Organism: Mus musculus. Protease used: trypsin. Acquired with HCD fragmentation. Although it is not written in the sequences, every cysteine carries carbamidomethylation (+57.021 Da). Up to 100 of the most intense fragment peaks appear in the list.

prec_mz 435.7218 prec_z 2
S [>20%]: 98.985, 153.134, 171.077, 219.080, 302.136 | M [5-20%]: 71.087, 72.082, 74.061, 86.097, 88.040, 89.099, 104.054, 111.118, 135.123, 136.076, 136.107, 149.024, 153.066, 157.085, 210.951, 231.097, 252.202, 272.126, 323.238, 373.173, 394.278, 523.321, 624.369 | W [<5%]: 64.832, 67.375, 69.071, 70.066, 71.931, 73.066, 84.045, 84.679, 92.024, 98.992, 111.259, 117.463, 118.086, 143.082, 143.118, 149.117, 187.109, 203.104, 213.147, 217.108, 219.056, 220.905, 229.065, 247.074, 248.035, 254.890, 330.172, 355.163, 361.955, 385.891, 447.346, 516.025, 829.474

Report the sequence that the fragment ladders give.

The neutral mass calculated from the precursor m/z 435.7218 and charge 2+ is 869.429 Da.

y ladder from the C-terminus, baseline water + proton = 19.018:
y1 153.134: +134.116 = K(+6.02)
y2 252.202: +99.068 = V
y3 323.238: +71.036 = A
y4 394.278: +71.040 = A
y5 523.321: +129.043 = E
y6 624.369: +101.048 = T
Going from the last y ion to the whole peptide (MH+): 246.07 = a gap (could be D + M, in either order)

These singly charged ions give only part of the sequence: [gap 246.07]TEAAVK[+6.0201].

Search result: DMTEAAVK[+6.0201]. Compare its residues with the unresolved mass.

- DM: calculated 246.067, observed 246.07
Total: 869.426 Da calculated, 869.429 Da from the precursor.

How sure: very high, 99%
Peak annotations: 72.082 immonium V; 74.061 immonium T; 84.045 immonium E-H2O; 88.040 a1; 104.054 immonium M; 135.123 y1-H2O; 136.107 y1-NH3; 153.134 y1; 219.080 a2; 229.065 b2-H2O; 247.074 b2; 252.202 y2; 272.126 internal EAA; 302.136 internal TEA; 323.238 y3; 373.173 internal TEAA; 394.278 y4; 523.321 y5; 624.369 y6